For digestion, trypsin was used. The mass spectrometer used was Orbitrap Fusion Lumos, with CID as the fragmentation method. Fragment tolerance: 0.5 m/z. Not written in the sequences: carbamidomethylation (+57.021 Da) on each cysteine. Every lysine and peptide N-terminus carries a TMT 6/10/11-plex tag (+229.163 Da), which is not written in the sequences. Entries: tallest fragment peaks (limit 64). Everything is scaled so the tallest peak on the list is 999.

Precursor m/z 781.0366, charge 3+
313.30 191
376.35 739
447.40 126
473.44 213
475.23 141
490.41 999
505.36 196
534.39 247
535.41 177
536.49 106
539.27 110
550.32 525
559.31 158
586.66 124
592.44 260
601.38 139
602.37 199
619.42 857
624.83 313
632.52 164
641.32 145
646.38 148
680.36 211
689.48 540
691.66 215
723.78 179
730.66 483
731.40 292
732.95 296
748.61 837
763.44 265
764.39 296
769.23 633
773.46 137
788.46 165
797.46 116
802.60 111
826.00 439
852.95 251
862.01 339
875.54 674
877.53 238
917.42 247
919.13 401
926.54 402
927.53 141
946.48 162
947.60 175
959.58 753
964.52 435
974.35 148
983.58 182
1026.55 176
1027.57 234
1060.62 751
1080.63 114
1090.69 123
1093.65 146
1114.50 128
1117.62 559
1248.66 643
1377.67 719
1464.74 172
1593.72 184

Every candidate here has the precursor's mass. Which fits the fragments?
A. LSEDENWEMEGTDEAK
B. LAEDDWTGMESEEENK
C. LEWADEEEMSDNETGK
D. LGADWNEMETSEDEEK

B, peptide LAEDDWTGMESEEENK. Matched b and y ions stand at 6 for A, 17 for B, 3 for C and 3 for D.

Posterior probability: 99%
Peak identities: 376.35 = y1 | 473.44 = y2-NH3 | 490.41 = y2 | 550.32 = b8-H2O^2+ | 559.31 = b8^2+ | 601.38 = y3-H2O | 602.37 = y3-NH3 | 619.42 = y3 | 624.83 = b9^2+ | 632.52 = y9-H2O^2+ | 641.32 = y9^2+ | 680.36 = b10-H2O^2+ | 689.48 = b10^2+ | 731.40 = y4-NH3 | 732.95 = b11^2+ | 748.61 = y4 | 773.46 = b5 | 788.46 = b12-H2O^2+ | 797.46 = b12^2+ | 852.95 = b13-H2O^2+ | 862.01 = b13^2+ | 877.53 = y5 | 917.42 = b14-H2O^2+ | 926.54 = b14^2+ | 946.48 = y6-H2O | 947.60 = y6-NH3 | 959.58 = b6 | 964.52 = y6 | 983.58 = b15^2+ | 1060.62 = b7 | 1093.65 = y7 | 1117.62 = b8 | 1248.66 = b9 | 1377.67 = b10 | 1464.74 = b11 | 1593.72 = b12